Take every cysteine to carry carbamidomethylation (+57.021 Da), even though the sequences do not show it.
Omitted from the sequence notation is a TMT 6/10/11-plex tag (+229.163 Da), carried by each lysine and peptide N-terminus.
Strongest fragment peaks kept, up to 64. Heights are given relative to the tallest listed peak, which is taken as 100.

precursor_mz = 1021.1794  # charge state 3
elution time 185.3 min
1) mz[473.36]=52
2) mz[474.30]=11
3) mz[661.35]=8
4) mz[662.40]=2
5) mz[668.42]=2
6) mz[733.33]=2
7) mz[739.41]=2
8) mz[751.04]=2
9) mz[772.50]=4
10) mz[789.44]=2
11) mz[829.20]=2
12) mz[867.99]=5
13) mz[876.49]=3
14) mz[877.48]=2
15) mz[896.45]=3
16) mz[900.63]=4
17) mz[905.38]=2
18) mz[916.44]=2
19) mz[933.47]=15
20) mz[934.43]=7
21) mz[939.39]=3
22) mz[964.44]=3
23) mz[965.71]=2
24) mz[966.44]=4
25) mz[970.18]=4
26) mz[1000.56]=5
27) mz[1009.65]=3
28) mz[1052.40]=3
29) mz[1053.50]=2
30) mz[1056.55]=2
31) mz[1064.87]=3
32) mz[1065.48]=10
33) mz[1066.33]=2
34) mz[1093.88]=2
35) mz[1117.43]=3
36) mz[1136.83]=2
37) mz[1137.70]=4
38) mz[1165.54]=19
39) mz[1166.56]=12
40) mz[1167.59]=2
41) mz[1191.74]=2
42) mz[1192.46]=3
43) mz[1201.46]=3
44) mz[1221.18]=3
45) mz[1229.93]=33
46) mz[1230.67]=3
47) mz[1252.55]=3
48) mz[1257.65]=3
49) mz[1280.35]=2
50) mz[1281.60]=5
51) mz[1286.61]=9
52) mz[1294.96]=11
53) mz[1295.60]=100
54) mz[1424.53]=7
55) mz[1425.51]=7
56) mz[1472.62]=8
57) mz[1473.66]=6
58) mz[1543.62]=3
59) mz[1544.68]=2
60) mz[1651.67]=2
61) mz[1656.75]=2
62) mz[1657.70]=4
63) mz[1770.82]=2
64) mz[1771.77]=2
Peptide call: SQM[+15.9949]ESMLISGYALNCVVGSQGMPK
P(correct): 0.50
Next best: SQMESM[+15.9949]LISGYALNCVVGSQGMPK (prob. 0.45)
Too few site-determining ions to place the modification firmly.
Source protein: T-complex protein 1 subunit alpha (TCP1, P17987)
Location: 204-227
Species: Homo sapiens
Precursor neutral mass: 3060.516 Da
Fragment assignments (top candidate): 473.36: y2, 474.30: y2 isotope, 661.35: y4, 662.40: y4 isotope, 789.44: y5, 867.99: y14-18^2, 876.49: y6, 896.45: y15-18^2, 933.47: y7, 934.43: y7 isotope, 939.39: b6, 1052.40: b7, 1053.50: b7 isotope, 1065.48: b17^2, 1165.54: b8, 1166.56: b8 isotope, 1229.93: b21^2, 1252.55: b9, 1281.60: a10, 1295.60: b22^2, 1472.62: b11, 1473.66: b11 isotope, 1543.62: b12, 1544.68: b12 isotope, 1656.75: b13, 1770.82: b14, 1771.77: b14 isotope

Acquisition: Species: Homo sapiens. Sample details: run type: fraction series; strain: Jurkat; material: cells; health: T-cell acute lymphoblastic leukemia cell line; time: 4 hours; tmt channels: vehicle (DMSO) x3, ALV1 1 µM, ALV2 1 µM; fraction: 1. Digestion protease: trypsin. Spectra were acquired by CID fragmentation; the instrument was Orbitrap Fusion Lumos. Fragments were measured at unit resolution, so match them within 0.5 m/z.